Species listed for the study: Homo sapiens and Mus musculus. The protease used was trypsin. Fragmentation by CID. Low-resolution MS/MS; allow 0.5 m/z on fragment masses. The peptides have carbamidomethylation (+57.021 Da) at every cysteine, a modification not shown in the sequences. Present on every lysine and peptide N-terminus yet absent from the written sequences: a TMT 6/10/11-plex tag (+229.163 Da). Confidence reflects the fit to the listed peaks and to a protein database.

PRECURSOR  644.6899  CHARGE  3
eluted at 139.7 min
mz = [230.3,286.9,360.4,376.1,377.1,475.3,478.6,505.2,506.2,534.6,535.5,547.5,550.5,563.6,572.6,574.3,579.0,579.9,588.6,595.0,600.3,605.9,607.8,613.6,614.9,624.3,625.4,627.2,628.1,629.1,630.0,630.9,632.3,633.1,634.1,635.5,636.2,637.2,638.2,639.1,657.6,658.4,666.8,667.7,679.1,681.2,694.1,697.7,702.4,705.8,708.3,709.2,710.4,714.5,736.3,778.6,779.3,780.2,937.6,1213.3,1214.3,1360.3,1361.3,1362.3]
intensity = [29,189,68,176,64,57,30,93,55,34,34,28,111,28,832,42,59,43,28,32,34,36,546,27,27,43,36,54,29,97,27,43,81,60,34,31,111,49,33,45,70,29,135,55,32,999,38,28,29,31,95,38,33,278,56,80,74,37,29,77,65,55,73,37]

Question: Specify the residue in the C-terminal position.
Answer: K = lysine.

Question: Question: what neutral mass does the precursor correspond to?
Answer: Neutral mass: 1931.048 Da; formula: (m/z − 1.00728) × 3.

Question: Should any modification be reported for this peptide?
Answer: No, there is none to report.

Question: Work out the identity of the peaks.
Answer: b10^2+ = 681.2, y3 = 572.6, b9^2+ = 607.8, y3^2+ = 286.9, y1 = 376.1, b7^2+ = 550.5, b4 = 708.3, b12^2+ = 778.6, y1 isotope = 377.1, y2 = 475.3, b4 isotope = 709.2, y4-NH3 = 702.4

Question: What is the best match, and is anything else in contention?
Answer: YPFAPMYGGFPVK
Confidence in the match: good, 95%

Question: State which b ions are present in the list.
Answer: b4, b7, b9, b10 and b12.

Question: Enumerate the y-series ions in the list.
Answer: y1, y2 and y3.